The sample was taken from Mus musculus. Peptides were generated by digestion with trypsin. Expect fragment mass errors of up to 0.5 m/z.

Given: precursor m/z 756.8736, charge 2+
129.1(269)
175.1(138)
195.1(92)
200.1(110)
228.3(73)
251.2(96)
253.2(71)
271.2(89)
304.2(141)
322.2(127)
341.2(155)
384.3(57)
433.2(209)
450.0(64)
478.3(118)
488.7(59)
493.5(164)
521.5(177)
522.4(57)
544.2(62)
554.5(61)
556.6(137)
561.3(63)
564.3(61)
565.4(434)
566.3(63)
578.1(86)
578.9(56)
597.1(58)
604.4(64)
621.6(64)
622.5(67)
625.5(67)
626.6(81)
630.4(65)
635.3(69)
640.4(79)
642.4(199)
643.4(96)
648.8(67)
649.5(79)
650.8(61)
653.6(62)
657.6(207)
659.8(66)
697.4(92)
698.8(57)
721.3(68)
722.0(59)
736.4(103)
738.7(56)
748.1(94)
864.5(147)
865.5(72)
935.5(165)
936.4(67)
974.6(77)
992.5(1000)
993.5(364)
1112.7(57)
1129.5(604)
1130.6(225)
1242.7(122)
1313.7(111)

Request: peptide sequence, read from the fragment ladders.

Precursor m/z = 756.8736, charge = 2+, neutral mass = 1511.733 Da.

Here is the y series, read from the C-terminus and starting from water plus a proton (19.018):
y1 175.1: +156.1 = R
y2 304.2: +129.1 = E
y3 433.2: +129.0 = E
y5 635.3: +202.1 = perhaps A + M, or D + S, or T + T (order unknown)
y6 736.4: +101.1 = T
y7 864.5: +128.1 = K/Q
y8 935.5: +71.0 = A
y9 992.5: +57.0 = G
y10 1129.5: +137.0 = H
y11 1242.7: +113.2 = L/I
y12 1313.7: +71.0 = A
Remainder from the last y ion to MH+: 199.0 = perhaps A + K/Q (order unknown)

Series: b; read from: N-terminus; start: a proton (1.007):
b2 200.1: +199.1 = perhaps A + K/Q (order unknown)
b3 271.2: +71.1 = A
b4 384.3: +113.1 = L/I
b5 521.5: +137.2 = H
b? 649.5: +128.0 = perhaps K/Q, or A + G (order unknown)

These singly charged ions give only part of the sequence: [199.1 Da]ALHGA(K/Q)T[202.1 Da]EER. L = Leu or Ile.

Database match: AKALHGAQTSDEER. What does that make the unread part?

Gap 199.1 -> AK (199.132)
Gap 202.1 -> SD (202.059)
The whole peptide comes to 1511.733 Da, against 1511.733 measured.

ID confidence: high
Annotated peaks:
175.1 y1
304.2 y2
433.2 y3
635.3 y5
736.4 y6
864.5 y7
935.5 y8
992.5 y9
1129.5 y10
565.4 y10^2+
1242.7 y11
1313.7 y12
657.6 y12^2+
200.1 b2
271.2 b3
384.3 b4
521.5 b5
649.5 b7
974.6 y9-H2O
1112.7 y10-NH3
253.2 b3-H2O
561.3 b6-NH3
493.5 a5
748.1 parent-H2O^2+
522.4 b5 isotope
865.5 y7 isotope
936.4 y8 isotope
993.5 y9 isotope
1130.6 y10 isotope